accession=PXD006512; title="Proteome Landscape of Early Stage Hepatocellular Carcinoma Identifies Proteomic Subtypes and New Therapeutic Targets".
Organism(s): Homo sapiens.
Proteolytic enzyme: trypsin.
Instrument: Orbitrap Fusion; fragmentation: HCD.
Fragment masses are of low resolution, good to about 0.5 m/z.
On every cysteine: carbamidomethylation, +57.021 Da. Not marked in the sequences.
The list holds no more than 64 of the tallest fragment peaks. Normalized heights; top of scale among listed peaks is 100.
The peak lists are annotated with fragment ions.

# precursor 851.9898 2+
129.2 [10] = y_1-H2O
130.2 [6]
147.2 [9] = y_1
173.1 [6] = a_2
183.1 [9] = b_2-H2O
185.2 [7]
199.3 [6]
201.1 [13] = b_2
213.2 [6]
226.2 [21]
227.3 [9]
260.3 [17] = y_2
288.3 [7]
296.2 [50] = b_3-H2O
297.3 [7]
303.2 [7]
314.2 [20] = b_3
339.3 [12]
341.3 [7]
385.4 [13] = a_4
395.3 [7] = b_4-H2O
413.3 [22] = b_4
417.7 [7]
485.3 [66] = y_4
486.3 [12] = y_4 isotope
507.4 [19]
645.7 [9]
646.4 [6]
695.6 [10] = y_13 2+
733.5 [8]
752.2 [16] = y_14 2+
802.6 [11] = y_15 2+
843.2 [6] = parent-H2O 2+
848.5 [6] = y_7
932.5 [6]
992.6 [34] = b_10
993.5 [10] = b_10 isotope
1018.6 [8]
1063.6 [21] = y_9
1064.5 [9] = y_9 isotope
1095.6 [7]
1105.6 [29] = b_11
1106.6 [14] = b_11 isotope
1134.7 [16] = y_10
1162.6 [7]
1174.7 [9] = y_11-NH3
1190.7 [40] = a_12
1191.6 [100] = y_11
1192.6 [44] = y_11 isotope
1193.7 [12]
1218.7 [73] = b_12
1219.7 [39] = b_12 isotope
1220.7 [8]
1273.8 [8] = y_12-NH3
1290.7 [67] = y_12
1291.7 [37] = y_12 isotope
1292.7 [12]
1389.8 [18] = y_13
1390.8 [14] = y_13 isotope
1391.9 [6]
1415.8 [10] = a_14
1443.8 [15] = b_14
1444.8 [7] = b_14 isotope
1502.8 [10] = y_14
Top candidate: VTLVVGASQDIIPQLK and a sodium ion in place of a proton (+21.982 Da), position not fixed by the fragments
How sure: probable
Protein: Catechol O-methyltransferase (COMT, P21964)
Location: 162-177
Protein's organism: Homo sapiens
Measured neutral mass: 1701.965 Da